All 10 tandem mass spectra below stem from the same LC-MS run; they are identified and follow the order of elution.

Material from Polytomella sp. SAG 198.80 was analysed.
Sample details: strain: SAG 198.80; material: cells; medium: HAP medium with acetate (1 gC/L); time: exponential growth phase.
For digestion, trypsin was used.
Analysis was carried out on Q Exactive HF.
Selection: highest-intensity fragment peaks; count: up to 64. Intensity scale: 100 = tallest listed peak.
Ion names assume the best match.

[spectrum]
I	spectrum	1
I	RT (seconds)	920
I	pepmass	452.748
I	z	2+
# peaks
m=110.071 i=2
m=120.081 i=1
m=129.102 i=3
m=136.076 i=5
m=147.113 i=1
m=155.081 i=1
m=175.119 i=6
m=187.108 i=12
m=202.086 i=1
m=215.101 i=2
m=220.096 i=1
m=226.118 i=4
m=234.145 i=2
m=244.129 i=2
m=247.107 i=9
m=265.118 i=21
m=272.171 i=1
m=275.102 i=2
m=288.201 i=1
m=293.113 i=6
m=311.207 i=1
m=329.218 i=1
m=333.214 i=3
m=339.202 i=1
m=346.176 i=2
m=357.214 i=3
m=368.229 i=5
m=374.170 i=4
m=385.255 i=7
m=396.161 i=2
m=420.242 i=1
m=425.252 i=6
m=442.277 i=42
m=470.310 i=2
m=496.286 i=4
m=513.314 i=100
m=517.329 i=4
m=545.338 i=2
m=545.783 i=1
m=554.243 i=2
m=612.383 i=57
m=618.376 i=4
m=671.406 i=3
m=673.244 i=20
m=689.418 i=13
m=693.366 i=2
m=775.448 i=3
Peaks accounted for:
mz,ion
136.076,imm(Y)
155.081,int(GP)
175.119,y1
226.118,int(AGP)
265.118,a2
275.102,b2-H2O
288.201,y2
293.113,b2
339.202,int(AGPL)
368.229,y3-NH3
374.170,b3-H2O
385.255,y3
425.252,y4-NH3
442.277,y4
496.286,y5-NH3
513.314,y5
612.383,y6
775.448,y7
Sequences that fit:
1. EYVAGPLR [confident]
Molecular formula: C41H65N11O12
Intensity explained: 72%
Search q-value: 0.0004
Neutral mass: 903.481 Da
Stretches of unproven order: none

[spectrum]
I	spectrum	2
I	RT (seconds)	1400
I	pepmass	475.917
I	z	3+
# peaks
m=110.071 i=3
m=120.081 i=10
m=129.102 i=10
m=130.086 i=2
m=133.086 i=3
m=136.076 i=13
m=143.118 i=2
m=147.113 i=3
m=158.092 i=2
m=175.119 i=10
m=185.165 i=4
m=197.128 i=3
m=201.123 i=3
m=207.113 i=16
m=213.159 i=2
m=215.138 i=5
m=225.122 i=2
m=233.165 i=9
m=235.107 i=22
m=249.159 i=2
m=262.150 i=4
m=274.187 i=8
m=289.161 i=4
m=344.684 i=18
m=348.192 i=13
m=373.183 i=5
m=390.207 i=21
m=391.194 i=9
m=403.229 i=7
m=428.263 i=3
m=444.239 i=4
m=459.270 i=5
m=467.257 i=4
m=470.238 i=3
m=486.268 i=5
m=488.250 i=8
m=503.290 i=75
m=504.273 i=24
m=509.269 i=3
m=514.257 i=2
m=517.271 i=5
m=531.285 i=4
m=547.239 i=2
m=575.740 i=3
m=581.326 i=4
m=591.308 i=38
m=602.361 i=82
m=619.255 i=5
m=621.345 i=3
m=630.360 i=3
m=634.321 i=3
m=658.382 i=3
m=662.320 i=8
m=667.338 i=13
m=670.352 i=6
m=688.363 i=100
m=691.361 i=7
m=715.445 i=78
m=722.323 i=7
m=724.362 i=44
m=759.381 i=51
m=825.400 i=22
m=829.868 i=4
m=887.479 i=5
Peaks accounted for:
mz,ion
120.081,imm(F)
136.076,imm(Y)
158.092,y1-NH3
175.119,y1
274.187,y2
373.183,b3-H2O
391.194,b3
403.229,y3
470.238,precursor-NH3³⁺
486.268,y4-H2O
488.250,b4
504.273,y4
509.269,y9-H2O²⁺
667.338,y5
724.362,y6
825.400,y7
Sequences that fit:
1. KDFPLTGYTEVR [confident]
Molecular formula: C65H100N16O20
Intensity explained: 22%
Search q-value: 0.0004
Neutral mass: 1424.729 Da
Stretches of unproven order: K1-F3

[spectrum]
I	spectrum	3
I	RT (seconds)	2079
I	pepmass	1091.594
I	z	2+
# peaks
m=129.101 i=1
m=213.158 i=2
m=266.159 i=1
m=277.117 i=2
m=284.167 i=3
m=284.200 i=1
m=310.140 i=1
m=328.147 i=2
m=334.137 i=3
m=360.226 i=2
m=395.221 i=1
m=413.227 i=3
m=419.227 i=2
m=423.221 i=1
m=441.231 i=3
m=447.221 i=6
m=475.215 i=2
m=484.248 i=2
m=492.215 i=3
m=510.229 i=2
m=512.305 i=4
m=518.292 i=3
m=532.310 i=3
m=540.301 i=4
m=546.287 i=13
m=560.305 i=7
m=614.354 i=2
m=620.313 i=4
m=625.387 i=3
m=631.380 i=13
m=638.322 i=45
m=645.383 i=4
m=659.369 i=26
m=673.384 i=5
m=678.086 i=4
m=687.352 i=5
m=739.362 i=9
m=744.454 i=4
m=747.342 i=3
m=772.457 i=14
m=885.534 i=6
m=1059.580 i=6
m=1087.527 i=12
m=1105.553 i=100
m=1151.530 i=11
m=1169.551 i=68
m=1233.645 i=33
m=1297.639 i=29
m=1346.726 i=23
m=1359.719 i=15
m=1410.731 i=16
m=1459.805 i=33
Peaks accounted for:
mz,ion
129.101,y1-H2O
213.158,b2
266.159,y2-H2O
277.117,int(FE)
284.167,y2
334.137,int(FEG)
360.226,b3
447.221,int(IFEG)
484.248,y4
492.215,int(PGAEH)
518.292,a5
546.287,b5
620.313,y6-H2O
638.322,y6
659.369,b6
739.362,y7
744.454,a7
772.457,b7
885.534,b8
1105.553,y11-CH4SO
1151.530,y11-H2O
1169.551,y11
1233.645,y12-CH4SO
1297.639,y12
1346.726,y13-CH4SO
1410.731,y13
1459.805,y14-CH4SO
Sequences that fit:
1. VIFEGILLKPSM(ox)VTPGAEHK [confident]
Molecular formula: C100H164N24O28S
Intensity explained: 81%
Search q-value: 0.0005
Neutral mass: 2181.173 Da
Stretches of unproven order: V1-I2, E4-G5, P10-V13, P15-G16, A17-E18, H19-K20

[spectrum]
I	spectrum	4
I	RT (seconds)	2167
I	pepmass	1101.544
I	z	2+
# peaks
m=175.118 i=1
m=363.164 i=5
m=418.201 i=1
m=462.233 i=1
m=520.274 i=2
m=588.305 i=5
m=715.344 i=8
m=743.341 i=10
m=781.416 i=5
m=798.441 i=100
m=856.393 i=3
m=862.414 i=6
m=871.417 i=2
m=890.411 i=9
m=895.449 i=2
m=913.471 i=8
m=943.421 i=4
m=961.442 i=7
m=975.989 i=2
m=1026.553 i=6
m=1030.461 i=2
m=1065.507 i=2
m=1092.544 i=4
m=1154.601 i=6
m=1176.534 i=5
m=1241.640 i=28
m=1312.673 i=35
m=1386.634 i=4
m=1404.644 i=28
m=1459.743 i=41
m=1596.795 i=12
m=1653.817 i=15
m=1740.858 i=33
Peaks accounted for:
mz,ion
175.118,y1
363.164,b3
418.201,y3
462.233,b4
588.305,y5
715.344,a7
743.341,b7
781.416,y7-NH3
798.441,y7
862.414,y16-NH3²⁺
890.411,b8
895.449,y8-H2O
913.471,y8
961.442,b9
1026.553,y9
1030.461,b10-H2O
1092.544,precursor-H2O²⁺
1154.601,y10
1176.534,b11
1241.640,y11
1312.673,y12
1386.634,b13-H2O
1404.644,b13
1459.743,y13
1596.795,y14
1653.817,y15
1740.858,y16
Sequences that fit:
1. AYQVSGHFASQLDPLGLQDR [confident]
Molecular formula: C97H148N28O31
Intensity explained: 96%
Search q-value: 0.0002
Neutral mass: 2201.073 Da
Stretches of unproven order: A1-Q3, P14-L15, G16-L17, Q18-D19

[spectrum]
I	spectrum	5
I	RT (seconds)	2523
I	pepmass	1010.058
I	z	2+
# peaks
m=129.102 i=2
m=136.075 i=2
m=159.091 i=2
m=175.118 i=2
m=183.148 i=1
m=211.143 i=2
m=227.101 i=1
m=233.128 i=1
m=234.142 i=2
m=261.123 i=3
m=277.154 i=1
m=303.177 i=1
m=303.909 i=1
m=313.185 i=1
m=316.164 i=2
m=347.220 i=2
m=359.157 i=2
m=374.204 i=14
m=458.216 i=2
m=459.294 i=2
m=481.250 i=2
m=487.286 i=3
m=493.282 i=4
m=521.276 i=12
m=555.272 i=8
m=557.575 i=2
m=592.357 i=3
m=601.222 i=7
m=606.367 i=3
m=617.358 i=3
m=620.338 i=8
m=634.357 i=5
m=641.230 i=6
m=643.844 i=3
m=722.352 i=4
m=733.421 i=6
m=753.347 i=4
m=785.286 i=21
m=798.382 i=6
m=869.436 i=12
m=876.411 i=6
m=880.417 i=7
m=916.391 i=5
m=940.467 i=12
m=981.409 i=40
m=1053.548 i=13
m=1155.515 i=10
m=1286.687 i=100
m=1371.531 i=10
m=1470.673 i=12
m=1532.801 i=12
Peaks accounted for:
mz,ion
129.102,y1-H2O
136.075,imm(Y)
183.148,a2
211.143,b2
234.142,y2
313.185,int(PSK)
347.220,y3
374.204,b3
459.294,a4
487.286,b4
617.358,y7
620.338,int(PYIFV)
634.357,b5
643.844,y13²⁺
733.421,b6
1286.687,y13
1532.801,y15
Sequences that fit:
1. IPYIFVPSKEDLGAAALSK [probable]
Molecular formula: C95H151N21O27
Intensity explained: 42%
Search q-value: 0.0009
Neutral mass: 2018.101 Da
Stretches of unproven order: I1-P2, P7-L12, G13-A16, S18-K19

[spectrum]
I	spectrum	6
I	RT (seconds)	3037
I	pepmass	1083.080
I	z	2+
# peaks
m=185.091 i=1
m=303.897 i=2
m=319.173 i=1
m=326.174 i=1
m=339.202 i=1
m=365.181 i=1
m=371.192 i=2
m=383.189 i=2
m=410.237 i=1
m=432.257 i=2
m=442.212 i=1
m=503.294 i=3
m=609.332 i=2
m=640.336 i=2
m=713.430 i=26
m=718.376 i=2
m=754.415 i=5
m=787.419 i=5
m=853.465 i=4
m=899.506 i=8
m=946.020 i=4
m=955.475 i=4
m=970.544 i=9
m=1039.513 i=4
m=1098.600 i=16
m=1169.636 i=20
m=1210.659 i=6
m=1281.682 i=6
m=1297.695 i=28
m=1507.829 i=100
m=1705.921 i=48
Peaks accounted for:
mz,ion
185.091,int(PS)
319.173,y3
339.202,int(PIQ)
383.189,int(PSPT)
410.237,int(PIQA)
432.257,y4
442.212,b5-H2O
503.294,y5
609.332,int(PIQAQA)
640.336,y12-H2O²⁺
713.430,y7
754.415,y14²⁺
853.465,y16²⁺
899.506,y8
970.544,y9
1098.600,y10
1169.636,y11
1297.695,y12
1507.829,y14
1705.921,y16
Sequences that fit:
1. AGFPSPTPIQAQAWPIALSGR [confident]
Molecular formula: C100H153N27O27
Intensity explained: 88%
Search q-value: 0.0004
Neutral mass: 2164.145 Da
Stretches of unproven order: A1-S5, P6-T7, P8-I9, P15-I16, S19-R21

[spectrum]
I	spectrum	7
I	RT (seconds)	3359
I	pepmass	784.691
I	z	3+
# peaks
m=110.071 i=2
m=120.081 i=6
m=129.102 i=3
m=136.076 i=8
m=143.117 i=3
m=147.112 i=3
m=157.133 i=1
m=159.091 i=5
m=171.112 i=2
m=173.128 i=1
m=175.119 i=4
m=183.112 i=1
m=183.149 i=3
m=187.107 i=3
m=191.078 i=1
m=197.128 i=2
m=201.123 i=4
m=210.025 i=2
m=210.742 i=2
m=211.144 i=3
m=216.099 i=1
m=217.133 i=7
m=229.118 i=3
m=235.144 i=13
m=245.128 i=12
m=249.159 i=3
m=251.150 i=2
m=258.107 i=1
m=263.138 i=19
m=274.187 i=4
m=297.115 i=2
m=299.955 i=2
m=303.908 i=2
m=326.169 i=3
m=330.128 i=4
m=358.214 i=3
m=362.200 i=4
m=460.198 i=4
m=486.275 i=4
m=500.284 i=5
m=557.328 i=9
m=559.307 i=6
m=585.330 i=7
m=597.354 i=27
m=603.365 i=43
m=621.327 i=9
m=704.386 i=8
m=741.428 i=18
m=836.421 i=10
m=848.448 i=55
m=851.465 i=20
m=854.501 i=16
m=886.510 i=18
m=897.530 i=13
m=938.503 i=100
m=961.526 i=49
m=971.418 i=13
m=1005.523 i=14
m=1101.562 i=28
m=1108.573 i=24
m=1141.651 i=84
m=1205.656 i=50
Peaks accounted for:
mz,ion
120.081,imm(F)
136.076,imm(Y)
143.117,a2
159.091,imm(W)
171.112,b2
175.119,y1
603.365,y5
851.465,y7
938.503,y8
1101.562,y9
Sequences that fit:
1. AVNSSDGM(ox)TADWYSFTPAFLR [probable]
Molecular formula: C105H150N26O34S
Intensity explained: 28%
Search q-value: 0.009
Neutral mass: 2351.051 Da
Stretches of unproven order: A1-V2, N3-W12, F15-T16, P17-L20

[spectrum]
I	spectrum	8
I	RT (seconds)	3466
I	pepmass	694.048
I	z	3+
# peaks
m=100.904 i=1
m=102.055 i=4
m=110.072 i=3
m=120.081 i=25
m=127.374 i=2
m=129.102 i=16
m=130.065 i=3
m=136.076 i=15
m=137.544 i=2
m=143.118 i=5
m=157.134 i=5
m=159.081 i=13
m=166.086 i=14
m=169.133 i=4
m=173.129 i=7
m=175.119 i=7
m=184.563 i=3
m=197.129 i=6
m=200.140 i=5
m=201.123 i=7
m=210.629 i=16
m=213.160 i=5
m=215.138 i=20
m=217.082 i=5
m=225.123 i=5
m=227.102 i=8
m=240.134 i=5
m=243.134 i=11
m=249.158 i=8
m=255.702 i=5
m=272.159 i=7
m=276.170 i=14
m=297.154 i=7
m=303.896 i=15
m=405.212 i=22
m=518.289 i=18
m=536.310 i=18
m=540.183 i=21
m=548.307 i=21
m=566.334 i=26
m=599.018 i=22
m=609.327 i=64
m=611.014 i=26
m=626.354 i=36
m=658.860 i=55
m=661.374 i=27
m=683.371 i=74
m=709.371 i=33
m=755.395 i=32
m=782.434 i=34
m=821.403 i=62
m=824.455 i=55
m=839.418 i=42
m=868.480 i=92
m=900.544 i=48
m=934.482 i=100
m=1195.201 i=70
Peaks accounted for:
mz,ion
102.055,a1
120.081,imm(F)
166.086,y1
215.138,a2
225.123,b2-H2O
243.134,b2
405.212,int(FKE)
518.289,y4-H2O
536.310,y4
566.334,b5-H2O
683.371,y5
755.395,b7
782.434,y6
868.480,b8
Sequences that fit:
1. EINKVNGIIESTVFKELF [probable]
Molecular formula: C96H154N22O29
Intensity explained: 31%
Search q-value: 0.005
Neutral mass: 2079.122 Da
Stretches of unproven order: E1-I2, N3-G7, I9-T12, K15-L17

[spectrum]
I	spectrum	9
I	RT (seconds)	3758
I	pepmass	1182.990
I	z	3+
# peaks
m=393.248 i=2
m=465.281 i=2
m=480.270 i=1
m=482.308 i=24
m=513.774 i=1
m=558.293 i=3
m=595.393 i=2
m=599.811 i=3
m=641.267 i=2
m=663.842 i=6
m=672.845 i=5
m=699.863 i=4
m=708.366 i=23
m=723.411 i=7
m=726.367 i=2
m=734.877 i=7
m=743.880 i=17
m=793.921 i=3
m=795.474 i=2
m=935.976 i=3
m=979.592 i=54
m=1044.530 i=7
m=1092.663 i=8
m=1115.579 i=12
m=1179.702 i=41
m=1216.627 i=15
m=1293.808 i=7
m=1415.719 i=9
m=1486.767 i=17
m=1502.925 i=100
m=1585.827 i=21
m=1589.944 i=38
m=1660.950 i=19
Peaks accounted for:
mz,ion
465.281,y4-NH3
482.308,y4
513.774,b10-H2O²⁺
558.293,b11²⁺
595.393,y5
599.811,b12-H2O²⁺
663.842,b13-H2O²⁺
672.845,b13²⁺
708.366,b14²⁺
723.411,b7
734.877,b15-H2O²⁺
743.880,b15²⁺
795.474,y15²⁺
979.592,y9
1044.530,b10
1092.663,y10
1115.579,b11
1179.702,y11
1216.627,b12
1415.719,b14
1486.767,b15
1502.925,y14
1585.827,b16
1589.944,y15
Sequences that fit:
1. RPAVLADGTYATQAAVAETASPLLSLPSSLIPPIR [probable]
Molecular formula: C159H264N42O49
Intensity explained: 91%
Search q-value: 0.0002
Neutral mass: 3545.948 Da
Stretches of unproven order: R1-D7, G8-Y10, A17-A20, P22-L24, P27-L30, P32-R35

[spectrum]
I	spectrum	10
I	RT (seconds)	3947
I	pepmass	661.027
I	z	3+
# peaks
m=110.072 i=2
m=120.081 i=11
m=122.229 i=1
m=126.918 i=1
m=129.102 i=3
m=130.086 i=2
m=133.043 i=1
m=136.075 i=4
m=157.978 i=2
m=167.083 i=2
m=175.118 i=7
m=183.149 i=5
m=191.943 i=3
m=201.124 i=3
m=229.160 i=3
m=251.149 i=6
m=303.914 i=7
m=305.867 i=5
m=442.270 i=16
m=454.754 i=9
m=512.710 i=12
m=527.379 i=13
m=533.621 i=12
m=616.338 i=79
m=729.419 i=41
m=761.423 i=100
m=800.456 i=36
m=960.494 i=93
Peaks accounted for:
mz,ion
110.072,imm(H)
120.081,imm(F)
133.043,imm(C(cam))
175.118,y1
201.124,int(SL)
251.149,b2
454.754,b8²⁺
616.338,y6
729.419,y7
761.423,b7
800.456,y8
960.494,y9
Sequences that fit:
1. HLPSLVNFIC(cam)AIGAEIAR [probable]
Molecular formula: C89H145N25O24S
Intensity explained: 81%
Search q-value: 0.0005
Neutral mass: 1980.059 Da
Stretches of unproven order: H1-L2, P3-N7, G13-A17